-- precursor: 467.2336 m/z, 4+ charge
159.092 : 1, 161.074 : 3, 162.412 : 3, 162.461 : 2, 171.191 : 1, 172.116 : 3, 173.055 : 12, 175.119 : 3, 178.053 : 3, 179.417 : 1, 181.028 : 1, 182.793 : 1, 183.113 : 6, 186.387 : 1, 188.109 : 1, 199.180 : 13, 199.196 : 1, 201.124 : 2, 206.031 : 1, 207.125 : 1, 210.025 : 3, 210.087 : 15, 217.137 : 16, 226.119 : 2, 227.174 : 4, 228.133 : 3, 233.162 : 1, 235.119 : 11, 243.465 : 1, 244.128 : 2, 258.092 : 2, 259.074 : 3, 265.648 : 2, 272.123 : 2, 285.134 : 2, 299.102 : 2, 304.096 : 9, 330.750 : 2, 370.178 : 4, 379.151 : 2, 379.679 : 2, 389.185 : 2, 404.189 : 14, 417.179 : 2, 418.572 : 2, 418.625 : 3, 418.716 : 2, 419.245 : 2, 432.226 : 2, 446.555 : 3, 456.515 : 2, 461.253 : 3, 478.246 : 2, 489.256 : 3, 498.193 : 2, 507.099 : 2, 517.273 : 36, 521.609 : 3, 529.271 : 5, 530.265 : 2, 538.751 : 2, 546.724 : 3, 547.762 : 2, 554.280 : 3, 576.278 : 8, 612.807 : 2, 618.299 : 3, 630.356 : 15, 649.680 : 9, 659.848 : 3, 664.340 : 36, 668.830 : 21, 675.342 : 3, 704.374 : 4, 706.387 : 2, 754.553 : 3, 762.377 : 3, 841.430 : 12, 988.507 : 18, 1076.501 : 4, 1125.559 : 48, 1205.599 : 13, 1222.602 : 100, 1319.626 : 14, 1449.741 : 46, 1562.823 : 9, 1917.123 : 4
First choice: N[+0.9840]GMILNPHFHKDWQK (prob. 95%)
Mods: deamidation on N1
Theoretical neutral mass: 1864.9043 Da
Precursor error: +0.5 ppm
Intensity explained: 56%
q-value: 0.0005
Stretches of unproven order: N1-G2, W13-K15
Ions assigned:
461.253 y3
576.278 y4
704.374 y5
841.430 y6
988.507 y7
1125.559 y8
1222.602 y9
668.830 y10^2+
1449.741 y11
1562.823 y12
521.609 y12^3+
173.055 b2
304.096 b3
417.179 b4
530.265 b5
554.280 y8-18^2+
1319.626 y10-17
389.185 a4
199.180 internal IL-28
207.125 internal PH-28
227.174 internal IL
228.133 internal LN
235.119 internal PH
244.128 internal KD
285.134 internal HF
159.092 immonium W

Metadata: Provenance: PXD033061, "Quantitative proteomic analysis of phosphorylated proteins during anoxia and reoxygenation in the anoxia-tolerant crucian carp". The analysed material came from Carassius carassius. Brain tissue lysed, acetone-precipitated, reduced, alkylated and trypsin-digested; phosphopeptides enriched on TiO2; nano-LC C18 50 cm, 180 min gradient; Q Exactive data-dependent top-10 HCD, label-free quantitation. Conditions of this sample: material: brain; extract: phosphopeptides (TiO2 enrichment). The sample was digested using trypsin. Instrument of acquisition: Q Exactive.